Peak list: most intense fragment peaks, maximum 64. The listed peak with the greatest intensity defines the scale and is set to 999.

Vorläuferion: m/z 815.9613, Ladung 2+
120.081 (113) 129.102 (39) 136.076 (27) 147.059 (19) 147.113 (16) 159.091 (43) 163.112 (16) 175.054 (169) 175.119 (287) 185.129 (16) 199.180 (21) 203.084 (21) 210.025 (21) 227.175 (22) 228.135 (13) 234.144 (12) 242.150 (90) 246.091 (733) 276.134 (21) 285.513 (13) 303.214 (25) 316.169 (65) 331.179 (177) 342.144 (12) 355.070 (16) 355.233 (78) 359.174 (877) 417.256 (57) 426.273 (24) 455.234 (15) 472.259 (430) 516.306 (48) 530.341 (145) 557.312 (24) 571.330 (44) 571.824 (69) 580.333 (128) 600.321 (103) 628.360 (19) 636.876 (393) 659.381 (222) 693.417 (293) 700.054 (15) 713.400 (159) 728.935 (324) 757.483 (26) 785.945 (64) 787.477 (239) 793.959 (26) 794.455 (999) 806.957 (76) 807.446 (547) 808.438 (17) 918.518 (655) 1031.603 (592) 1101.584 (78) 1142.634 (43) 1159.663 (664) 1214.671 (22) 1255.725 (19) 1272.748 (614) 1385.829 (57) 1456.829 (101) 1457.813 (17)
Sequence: [Carbamyl]-MAILQIMKELNKR (prob. 90%)
Formula: C70H127N21O19S2; Calculated mass: 1629.9059 Da; Intensity explained: 83%; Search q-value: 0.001; Protein: Transcription intermediary factor 1-beta (TRIM28, Q13263); Location: 297-309
Fragment annotation: {"a_1": 147.059, "b_1": 175.054, "y_1": 175.119, "AI internal": 185.129, "IL-CO internal": 199.180, "IL internal": 227.175, "LN internal": 228.135, "LQ internal": 242.150, "b_2": 246.091, "y_2": 303.214, "a_3": 331.179, "ILQ internal": 355.233, "b_3": 359.174, "y_3": 417.256, "AILQ internal": 426.273, "b_4": 472.259, "y_8²⁺": 516.306, "y_4": 530.341, "y_9-H2O²⁺": 571.330, "y_9-NH3²⁺": 571.824, "y_9²⁺": 580.333, "b_5": 600.321, "y_10-NH3²⁺": 628.360, "y_10²⁺": 636.876, "y_5": 659.381, "y_11²⁺": 693.417, "b_6": 713.400, "y_12²⁺": 728.935, "y_6": 787.477, "parent-H2O²⁺": 806.957, "parent-NH3²⁺": 807.446, "y_7": 918.518, "y_8": 1031.603, "b_9": 1101.584, "y_9-NH3": 1142.634, "y_9": 1159.663, "b_10": 1214.671, "y_10-NH3": 1255.725, "y_10": 1272.748, "y_11": 1385.829}

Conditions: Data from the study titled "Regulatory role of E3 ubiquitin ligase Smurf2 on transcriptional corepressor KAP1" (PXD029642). Taxon: Homo sapiens. The sample: strain: HEK293T; material: cells; genotype: FLAG-KAP1 overexpression. Peptides were produced with trypsin as the protease. Fragmentation by HCD; spectra measured on Q Exactive.